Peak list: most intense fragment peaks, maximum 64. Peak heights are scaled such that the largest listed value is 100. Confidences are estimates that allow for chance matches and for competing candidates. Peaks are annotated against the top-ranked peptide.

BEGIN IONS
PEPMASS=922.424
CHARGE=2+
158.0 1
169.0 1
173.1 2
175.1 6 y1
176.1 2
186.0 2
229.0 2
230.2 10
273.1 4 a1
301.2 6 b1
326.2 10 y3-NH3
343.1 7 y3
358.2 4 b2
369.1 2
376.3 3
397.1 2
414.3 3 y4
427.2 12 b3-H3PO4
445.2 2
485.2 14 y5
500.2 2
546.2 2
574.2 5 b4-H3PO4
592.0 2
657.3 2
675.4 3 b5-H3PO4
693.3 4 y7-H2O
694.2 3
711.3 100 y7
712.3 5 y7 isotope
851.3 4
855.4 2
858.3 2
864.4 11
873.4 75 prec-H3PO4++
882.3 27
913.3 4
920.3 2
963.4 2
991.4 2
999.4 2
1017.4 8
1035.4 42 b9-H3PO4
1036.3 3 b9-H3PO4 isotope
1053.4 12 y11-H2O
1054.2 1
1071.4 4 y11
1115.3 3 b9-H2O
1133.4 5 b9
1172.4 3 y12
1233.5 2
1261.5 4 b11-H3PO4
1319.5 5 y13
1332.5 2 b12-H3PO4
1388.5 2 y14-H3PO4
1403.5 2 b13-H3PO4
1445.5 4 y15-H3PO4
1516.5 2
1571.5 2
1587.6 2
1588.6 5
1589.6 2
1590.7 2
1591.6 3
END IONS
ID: (tmt)-AGS(ph)FTGTSDPEAAPAR
Probability: 0.85
Lower-ranked matches: (tmt)-AGSFT(ph)GTSDPEAAPAR 0.05
The fragments leave the site open.
PTMs: a TMT 6/10/11-plex tag on the N-terminus and phosphorylation on S3
Molecular formula: C72[13C]4H120N20[15N]O30P
Calculated mass: 1842.8352 Da
Bond coverage: 10 of 15
From protein: Centrosomal protein of 170 kDa protein B (CEP170B, Q9Y4F5)
Residues whose order the peaks leave open: G6-D9, P10-E11, P14-A15

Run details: The sample material stems from Homo sapiens. Sample conditions: material: liver biopsy; clinical group: chronic hepatitis C virus infection; treatment: before and after direct-acting antiviral therapy mixed in TMT plex. The mass spectrometer used for acquisition was Orbitrap Fusion. Fragments were measured at unit resolution, so match them within 0.5 m/z.